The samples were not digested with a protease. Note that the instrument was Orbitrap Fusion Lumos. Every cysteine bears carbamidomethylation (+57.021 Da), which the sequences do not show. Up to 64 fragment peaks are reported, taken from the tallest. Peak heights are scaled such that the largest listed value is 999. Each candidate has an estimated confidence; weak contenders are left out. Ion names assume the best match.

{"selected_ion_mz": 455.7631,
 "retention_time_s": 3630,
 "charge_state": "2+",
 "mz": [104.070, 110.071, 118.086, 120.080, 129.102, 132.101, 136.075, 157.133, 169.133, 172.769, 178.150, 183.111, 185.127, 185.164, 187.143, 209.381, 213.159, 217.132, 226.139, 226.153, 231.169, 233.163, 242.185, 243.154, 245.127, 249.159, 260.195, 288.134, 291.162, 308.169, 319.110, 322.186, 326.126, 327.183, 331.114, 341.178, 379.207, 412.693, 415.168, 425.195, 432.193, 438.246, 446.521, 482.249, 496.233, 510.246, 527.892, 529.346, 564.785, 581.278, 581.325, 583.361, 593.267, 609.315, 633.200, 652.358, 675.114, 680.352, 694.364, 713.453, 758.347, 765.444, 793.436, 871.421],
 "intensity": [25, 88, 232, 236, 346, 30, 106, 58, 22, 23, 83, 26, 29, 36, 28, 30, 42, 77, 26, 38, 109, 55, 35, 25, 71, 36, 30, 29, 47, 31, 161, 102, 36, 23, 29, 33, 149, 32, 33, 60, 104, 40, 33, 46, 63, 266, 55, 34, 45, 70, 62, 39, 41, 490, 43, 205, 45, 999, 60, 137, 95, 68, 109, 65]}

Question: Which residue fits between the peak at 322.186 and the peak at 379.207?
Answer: The spacing of 57.021 matches glycine (G), whose residue mass is 57.021.

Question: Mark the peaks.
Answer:
110.071	imm(H)
118.086	y1
157.133	a2
185.127	b2
213.159	y2-H2O
231.169	y2
288.134	int. GMV
308.169	int. LHG
322.186	b3
326.126	int. HGM
379.207	b4
425.195	int. HGMV
482.249	a5
510.246	b5
609.315	b6
652.358	a7
680.352	b7
765.444	a8
793.436	b8

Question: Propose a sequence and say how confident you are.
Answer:
- ALHGMVALV	very strong, 99%

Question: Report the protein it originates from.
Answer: Focadhesin (FOCAD, Q5VW36, Homo sapiens), residues 1276 to 1284.

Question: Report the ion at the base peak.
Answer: mz=680.352; ion=b7; description=the first 7 residues (ALHGMVA), charge 1+

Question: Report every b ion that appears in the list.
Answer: b2, b3, b4, b5, b6, b7 and b8.